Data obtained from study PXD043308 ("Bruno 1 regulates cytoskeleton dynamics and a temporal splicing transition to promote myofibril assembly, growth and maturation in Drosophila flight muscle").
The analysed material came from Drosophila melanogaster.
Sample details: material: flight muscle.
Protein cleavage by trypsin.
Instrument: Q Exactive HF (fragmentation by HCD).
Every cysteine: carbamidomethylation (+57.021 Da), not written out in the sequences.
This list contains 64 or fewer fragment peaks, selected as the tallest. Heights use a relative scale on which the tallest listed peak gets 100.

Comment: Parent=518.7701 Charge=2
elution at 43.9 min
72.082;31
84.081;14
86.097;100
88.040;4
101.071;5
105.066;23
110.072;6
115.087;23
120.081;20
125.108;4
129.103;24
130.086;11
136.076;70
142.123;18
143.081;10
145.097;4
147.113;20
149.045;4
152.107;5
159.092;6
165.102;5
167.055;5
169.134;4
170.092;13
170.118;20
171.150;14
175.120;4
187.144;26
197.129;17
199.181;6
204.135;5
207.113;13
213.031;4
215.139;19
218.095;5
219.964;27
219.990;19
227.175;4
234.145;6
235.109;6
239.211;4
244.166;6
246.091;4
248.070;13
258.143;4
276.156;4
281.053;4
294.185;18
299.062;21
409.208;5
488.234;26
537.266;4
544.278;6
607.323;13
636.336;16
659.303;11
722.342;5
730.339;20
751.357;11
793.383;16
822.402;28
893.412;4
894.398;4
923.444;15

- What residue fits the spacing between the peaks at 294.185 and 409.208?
  The step is 115.023; aspartate (D) has residue mass 115.027 and matches it.

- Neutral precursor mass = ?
  1035.526 Da, i.e. (m/z − 1.00728) × 2.

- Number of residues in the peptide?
  It contains 9 residues.

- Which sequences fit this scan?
  LTADVQDFK
Estimated confidence: 99%
Next best: none found

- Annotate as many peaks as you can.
  86.097 (Imm-L/I), 72.082 (Imm-V), 822.402 (y7+), 187.144 (a2+), 129.103 (y1-H2O+), 120.081 (Imm-F), 147.113 (y1+), 215.139 (b2+), 294.185 (y2+), 197.129 (b2-H2O+), 636.336 (y5+), 923.444 (y8+), 84.081 (Imm-K-NH3), 130.086 (y1-NH3+), 751.357 (y6+), 409.208 (y3+), 101.071 (Imm-Q), 88.040 (Imm-D), 537.266 (y4+)

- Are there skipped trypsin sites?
  It has none.

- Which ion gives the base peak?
  The peak at m/z 86.097 is Imm-L/I: the immonium ion of leucine or isoleucine.